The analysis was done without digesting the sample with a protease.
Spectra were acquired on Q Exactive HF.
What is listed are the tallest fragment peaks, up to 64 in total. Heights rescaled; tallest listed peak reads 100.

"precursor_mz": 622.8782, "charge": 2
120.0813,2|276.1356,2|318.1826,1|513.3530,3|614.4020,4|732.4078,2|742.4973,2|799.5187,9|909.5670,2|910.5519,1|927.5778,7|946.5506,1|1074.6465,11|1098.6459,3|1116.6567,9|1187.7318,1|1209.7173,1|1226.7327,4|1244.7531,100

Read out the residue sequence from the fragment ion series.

The precursor ion at m/z 622.8782 carries charge 2+, so its neutral mass is 1243.742 Da.

Series: y; read from: C-terminus; start: water plus a proton (19.018):
y ion 513.3530: +494.3352 = a gap that this step does not resolve
y ion 614.4020: +101.0490 = T
y ion 742.4973: +128.0953 = K
y ion 799.5187: +57.0214 = G
y ion 927.5778: +128.0591 = Q
y ion 1074.6465: +147.0687 = F
y ion 1187.7318: +113.0853 = L/I
Subtracting the last y ion from MH+: 57.02 = G

b series, read from the N-terminus, beginning at a proton (1.007):
b ion 318.1826: +317.1753 = a gap that this step does not resolve
b ion 732.4078: +414.2252 = a gap that this step does not resolve
b ion 1098.6459: +366.2381 = a gap that this step does not resolve
The last b ion falls 128.09 short of MH+ minus water, which corresponds to K

Together the steps give GLFQGKT<gap 366.2381>K, with each open stretch written as its mass. Any L could be I.

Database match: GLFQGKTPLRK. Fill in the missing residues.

366.2381: PLR, 366.238 by calculation
Whole peptide: calculated 1243.740 Da, measured 1243.742.

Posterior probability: 0.99
What each peak is: 120.0813 immonium F; 318.1826 b3; 513.3530 y4; 614.4020 y5; 732.4078 b7; 742.4973 y6; 799.5187 y7; 909.5670 y8-H2O; 910.5519 y8-NH3; 927.5778 y8; 1074.6465 y9; 1098.6459 b10; 1187.7318 y10; 1244.7531 p